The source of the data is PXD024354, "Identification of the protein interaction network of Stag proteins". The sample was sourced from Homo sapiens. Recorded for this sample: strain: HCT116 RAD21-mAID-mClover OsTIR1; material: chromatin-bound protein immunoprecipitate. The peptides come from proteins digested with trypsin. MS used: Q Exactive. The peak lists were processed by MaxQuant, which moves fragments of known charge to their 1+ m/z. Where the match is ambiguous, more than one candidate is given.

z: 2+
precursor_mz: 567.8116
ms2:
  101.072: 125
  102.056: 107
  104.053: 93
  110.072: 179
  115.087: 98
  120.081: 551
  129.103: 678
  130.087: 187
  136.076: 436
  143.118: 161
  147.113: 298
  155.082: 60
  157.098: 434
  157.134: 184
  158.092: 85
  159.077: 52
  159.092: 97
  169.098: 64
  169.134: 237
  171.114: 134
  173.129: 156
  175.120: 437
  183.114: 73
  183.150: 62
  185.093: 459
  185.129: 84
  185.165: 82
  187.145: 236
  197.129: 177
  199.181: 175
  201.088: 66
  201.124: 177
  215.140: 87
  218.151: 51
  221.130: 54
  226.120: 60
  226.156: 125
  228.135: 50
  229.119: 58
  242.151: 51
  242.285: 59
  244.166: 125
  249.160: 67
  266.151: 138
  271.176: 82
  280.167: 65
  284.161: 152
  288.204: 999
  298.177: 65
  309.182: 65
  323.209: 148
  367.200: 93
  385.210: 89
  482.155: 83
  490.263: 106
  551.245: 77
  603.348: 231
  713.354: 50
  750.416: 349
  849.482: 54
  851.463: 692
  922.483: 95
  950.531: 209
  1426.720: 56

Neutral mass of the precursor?
1133.609 Da [(m/z − 1.00728) × 2].

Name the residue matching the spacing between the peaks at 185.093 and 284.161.
The residue matching the gap of 99.068 is valine (V), residue mass 99.068.

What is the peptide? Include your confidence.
{"SPVTFLSDLR": 0.99}

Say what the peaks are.
y1 (175.120); y2 (288.204); y4 (490.263); y5 (603.348); y6 (750.416); y7 (851.463); y8 (950.531); b2 (185.093); b3 (284.161); b4 (385.210); y1-NH3 (158.092); y2-NH3 (271.176); b3-H2O (266.151); b4-H2O (367.200); a2 (157.098); int. PV-CO (169.134); int. VT-CO (173.129); int. VT-H2O (183.114); int. PV (197.129); int. VT (201.124); int. DL (229.119); int. PVT-H2O (280.167); int. PVT (298.177); imm(F) (120.081)